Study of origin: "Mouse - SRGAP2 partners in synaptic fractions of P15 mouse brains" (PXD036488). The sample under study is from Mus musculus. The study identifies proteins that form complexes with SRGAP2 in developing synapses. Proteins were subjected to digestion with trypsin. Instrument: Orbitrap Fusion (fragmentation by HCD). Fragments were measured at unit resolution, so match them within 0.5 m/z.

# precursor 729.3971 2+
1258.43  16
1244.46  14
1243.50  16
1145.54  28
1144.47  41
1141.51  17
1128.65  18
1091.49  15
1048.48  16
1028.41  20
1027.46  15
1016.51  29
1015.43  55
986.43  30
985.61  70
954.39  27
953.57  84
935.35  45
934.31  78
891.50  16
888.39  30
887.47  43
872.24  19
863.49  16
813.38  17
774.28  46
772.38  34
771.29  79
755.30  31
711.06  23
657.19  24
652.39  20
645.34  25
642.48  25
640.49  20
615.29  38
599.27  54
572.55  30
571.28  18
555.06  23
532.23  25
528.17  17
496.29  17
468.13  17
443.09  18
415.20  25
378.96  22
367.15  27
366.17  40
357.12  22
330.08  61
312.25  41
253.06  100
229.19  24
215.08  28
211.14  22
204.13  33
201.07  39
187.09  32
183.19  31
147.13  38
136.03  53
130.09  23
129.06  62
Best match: LTDIQIELQQEK 99%
Monoisotopic mass: 1456.7773 Da; Precursor mass error: +1.6 ppm; Matched intensity: 29%; Backbone bonds with an ion: 8 of 11; Source protein: Janus kinase and microtubule-interacting protein 3 (Jakmip3, Q5DTN8); Stretches of unproven order: L1-T2, Q9-E11
Identified fragments: y1-H2O = 129.06, y1 = 147.13, a2 = 187.09, b2 = 215.08, b3 = 330.08, a4 = 415.20, b4 = 443.09, y4 = 532.23, b5 = 571.28, y5 = 645.34, y6 = 774.28, b7 = 813.38, y7 = 887.47, y7 iso1 = 888.39, y8 = 1015.43, y8 iso1 = 1016.51, y9 = 1128.65, y10 = 1243.50, y10 iso1 = 1244.46